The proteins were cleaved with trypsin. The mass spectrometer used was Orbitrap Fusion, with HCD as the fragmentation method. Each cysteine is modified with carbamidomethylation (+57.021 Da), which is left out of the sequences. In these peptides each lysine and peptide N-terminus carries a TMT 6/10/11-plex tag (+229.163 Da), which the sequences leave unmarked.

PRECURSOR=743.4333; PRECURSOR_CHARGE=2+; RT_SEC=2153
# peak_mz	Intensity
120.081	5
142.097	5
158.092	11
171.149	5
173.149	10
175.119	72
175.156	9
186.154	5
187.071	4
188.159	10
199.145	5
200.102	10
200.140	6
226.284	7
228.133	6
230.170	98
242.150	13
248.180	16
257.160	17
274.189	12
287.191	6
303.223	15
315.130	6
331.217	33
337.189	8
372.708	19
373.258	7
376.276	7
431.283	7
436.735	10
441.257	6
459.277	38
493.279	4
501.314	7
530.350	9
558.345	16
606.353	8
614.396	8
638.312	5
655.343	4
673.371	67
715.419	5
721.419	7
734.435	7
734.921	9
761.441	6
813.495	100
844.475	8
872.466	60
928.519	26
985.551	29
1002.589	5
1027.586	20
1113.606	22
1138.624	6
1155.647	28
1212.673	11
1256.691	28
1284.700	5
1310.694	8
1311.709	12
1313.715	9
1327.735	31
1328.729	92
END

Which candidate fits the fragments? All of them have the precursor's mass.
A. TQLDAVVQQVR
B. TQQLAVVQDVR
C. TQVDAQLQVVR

TQVDAQLQVVR, listed as C. The matched b and y ions number 7 for A, 8 for B and 17 for C.

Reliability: firm, 99%
Explained peaks: 158.092 = y1-NH3, 171.149 = internal VV-CO, 175.119 = y1, 187.071 = internal DA, 199.145 = internal VV, 200.102 = internal AQ, 200.140 = internal QV-CO, 228.133 = internal QV, 230.170 = whole tag, 242.150 = internal QL, 257.160 = y2-NH3, 274.189 = y2, 303.223 = a1, 315.130 = internal DAQ, 331.217 = b1, 373.258 = y3, 431.283 = a2, 459.277 = b2, 501.314 = y4, 530.350 = a3, 558.345 = b3, 614.396 = y5, 673.371 = b4, 734.921 = p-NH3²⁺, 813.495 = y7, 844.475 = a6, 872.466 = b6, 928.519 = y8, 985.551 = b7, 1027.586 = y9, 1113.606 = b8, 1138.624 = y10-NH3, 1155.647 = y10, 1212.673 = b9